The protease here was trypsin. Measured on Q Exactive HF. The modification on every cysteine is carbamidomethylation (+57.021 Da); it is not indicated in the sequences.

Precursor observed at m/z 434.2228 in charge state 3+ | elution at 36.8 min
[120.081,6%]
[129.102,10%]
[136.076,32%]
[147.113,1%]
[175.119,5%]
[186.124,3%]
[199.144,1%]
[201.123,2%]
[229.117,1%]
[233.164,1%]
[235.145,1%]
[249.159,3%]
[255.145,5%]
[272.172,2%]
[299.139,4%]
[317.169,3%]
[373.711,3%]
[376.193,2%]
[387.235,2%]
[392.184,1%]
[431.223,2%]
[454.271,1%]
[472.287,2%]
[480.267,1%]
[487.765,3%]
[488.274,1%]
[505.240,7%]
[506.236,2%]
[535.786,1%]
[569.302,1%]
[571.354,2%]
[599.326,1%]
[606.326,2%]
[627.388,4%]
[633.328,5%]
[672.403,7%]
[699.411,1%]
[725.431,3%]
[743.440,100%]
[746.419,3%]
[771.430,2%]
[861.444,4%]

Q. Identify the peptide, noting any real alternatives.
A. YYLDLKENSR (near certain, 99%)

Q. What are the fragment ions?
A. {"immonium Y": 136.076, "y1": 175.119, "a2": 299.139, "y5++": 317.169, "y6++": 373.711, "y3": 376.193, "y7++": 431.223, "y8++": 487.765, "y4": 505.240, "y9++": 569.302, "y5": 633.328, "y6": 746.419, "y7": 861.444}

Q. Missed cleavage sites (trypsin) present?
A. 1 in total, after K6.

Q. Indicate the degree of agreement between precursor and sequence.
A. Expected m/z 434.2226; deviation +0.5 ppm.

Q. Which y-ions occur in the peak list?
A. y1, y3, y4, y5, y6, y7, y8 and y9.

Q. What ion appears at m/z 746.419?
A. The peak at m/z 746.419 comes from y6, that is, the last 6 residues (LKENSR), charge 1+.